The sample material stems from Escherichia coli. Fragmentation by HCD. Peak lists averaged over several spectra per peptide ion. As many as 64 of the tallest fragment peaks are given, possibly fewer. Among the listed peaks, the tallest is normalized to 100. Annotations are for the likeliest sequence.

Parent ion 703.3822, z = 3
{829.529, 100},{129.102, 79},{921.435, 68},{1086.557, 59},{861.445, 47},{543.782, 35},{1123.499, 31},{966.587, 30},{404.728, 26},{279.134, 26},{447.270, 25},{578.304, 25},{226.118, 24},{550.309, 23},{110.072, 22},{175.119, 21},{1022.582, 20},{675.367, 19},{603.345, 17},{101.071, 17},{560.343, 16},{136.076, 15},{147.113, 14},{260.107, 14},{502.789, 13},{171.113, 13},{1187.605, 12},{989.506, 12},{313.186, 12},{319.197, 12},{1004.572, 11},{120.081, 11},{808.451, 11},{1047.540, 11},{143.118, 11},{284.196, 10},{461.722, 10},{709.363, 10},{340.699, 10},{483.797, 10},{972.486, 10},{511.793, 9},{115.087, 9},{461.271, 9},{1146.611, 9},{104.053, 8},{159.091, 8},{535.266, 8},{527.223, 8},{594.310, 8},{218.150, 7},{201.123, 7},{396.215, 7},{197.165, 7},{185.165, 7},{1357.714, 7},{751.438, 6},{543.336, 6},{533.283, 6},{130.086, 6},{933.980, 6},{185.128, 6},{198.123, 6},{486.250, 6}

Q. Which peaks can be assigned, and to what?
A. {"y1-18": 129.102, "y9": 1086.557, "y7": 861.445, "y9^2+": 543.782, "b8^2+": 404.728, "internal PQ": 226.118, "H immonium": 110.072, "b10": 1022.582, "y6": 675.367, "Q immonium": 101.071, "y5": 560.343, "y1": 147.113, "b10-18^2+": 502.789, "internal GI": 171.113, "y10": 1187.605, "y8": 989.506, "y3": 319.197, "b10-18": 1004.572, "b8": 808.451, "internal GI-28": 143.118, "b6^2+": 340.699, "y8-17": 972.486, "b10^2+": 511.793, "b9^2+": 461.271, "M immonium": 104.053, "W immonium": 159.091, "y9-17^2+": 535.266, "internal PQWD": 527.223, "y10^2+": 594.310, "y2": 218.150, "y2-17": 201.123, "b8-17^2+": 396.215, "y12": 1357.714, "b5": 543.336, "y1-17": 130.086, "y17^2+": 933.980, "internal PQ-28": 198.123, "y8-18^2+": 486.250}

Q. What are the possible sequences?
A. KLVMAHAGITPQWDLQTAK
Estimated probability: 99%
Other candidates: n/a